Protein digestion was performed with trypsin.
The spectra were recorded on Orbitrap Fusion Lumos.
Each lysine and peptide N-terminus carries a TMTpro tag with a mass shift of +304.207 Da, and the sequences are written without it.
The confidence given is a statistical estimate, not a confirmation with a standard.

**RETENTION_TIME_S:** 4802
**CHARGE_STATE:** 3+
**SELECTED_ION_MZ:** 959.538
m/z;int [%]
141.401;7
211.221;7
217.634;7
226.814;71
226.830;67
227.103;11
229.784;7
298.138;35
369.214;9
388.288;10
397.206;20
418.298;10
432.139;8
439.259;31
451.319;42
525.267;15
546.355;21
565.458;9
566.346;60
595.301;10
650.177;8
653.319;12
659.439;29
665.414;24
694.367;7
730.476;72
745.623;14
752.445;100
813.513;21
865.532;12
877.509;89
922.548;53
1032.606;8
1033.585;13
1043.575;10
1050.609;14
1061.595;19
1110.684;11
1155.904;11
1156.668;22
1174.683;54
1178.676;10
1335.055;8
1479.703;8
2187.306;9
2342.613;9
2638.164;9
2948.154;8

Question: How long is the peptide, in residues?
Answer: 21 residues long.

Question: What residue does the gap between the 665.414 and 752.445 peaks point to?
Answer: Observed 87.031, residue mass 87.032, matched to serine (S).

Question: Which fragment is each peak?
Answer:
- y4, 752.445
- b5, 877.509
- b4, 730.476
- y2, 566.346
- b8, 1174.683
- y6, 922.548
- y1, 451.319
- int. PEA, 298.138
- b3, 659.439
- y3, 665.414
- b8-H2O, 1156.668
- b2, 546.355
- b5-CH4SO, 813.513
- int. PEAV, 397.206
- b7, 1061.595
- int. PEAVQ, 525.267
- y7, 1050.609
- y7-NH3, 1033.585
- y5, 865.532
- int. PEAVQQ, 653.319
- b8-CH4SO, 1110.684
- int. PE, 227.103
- b1, 418.298
- y8, 1178.676
- y7-H2O, 1032.606

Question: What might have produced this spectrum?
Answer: LQLAM[+15.9949]PSLPEAVQQQGISVDK (prob. 99%)

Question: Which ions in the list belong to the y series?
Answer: y1, y2, y3, y4, y5, y6, y7 and y8.

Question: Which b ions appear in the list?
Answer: b1, b2, b3, b4, b5, b7 and b8.

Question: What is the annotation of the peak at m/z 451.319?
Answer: That's y1 at m/z 451.319, in other words the last residue (K), charge 1+.

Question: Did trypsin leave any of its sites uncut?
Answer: No site was missed.